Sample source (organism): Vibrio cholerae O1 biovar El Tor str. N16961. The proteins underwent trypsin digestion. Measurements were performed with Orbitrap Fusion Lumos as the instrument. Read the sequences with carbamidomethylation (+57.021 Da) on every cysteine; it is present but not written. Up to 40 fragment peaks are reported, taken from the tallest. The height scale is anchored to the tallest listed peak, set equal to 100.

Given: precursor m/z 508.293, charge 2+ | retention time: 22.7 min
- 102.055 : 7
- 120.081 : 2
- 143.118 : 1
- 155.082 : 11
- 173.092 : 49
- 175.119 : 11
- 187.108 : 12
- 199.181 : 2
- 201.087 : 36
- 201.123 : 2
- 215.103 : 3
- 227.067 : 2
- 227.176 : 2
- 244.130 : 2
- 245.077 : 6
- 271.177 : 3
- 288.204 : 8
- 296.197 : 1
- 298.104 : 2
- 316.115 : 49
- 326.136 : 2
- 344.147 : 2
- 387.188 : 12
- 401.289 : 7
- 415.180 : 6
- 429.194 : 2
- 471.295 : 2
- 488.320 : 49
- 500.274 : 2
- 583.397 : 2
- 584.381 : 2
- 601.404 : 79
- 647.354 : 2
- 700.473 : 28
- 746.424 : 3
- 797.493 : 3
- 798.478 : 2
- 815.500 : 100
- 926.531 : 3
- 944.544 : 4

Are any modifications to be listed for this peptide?
No, none.

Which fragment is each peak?
175.119 (y1 +R), 288.204 (y2 +L), 401.289 (y3 +L), 488.320 (y4 +S), 601.404 (y5 +L), 700.473 (y6 +V), 815.500 (y7 +D), 944.544 (y8 +E), 201.087 (b2 +AE), 316.115 (b3 +D), 415.180 (b4 +V), 271.177 (y2-NH3), 471.295 (y4-NH3), 583.397 (y5-H2O), 584.381 (y5-NH3), 797.493 (y7-H2O), 798.478 (y7-NH3), 926.531 (y8-H2O), 298.104 (b3-H2O), 173.092 (a2), 387.188 (a4), 187.108 (internal-DV-CO), 199.181 (internal-LL-CO), 201.123 (internal-LS), 215.103 (internal-DV), 227.067 (internal-ED-H2O), 227.176 (internal-LL), 245.077 (internal-ED), 326.136 (internal-EDV-H2O), 344.147 (internal-EDV), 102.055 (imm. E)

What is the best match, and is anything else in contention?
AEDVLSLLR 0.99

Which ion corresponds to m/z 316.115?
That's b3 at m/z 316.115, in other words the first 3 residues (AED), charge 1+.

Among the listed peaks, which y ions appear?
y1, y2, y3, y4, y5, y6, y7 and y8.

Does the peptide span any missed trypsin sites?
None were missed.

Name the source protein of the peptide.
Recombination-associated protein RdgC (rdgC, Q9KU12), residues 146 to 154.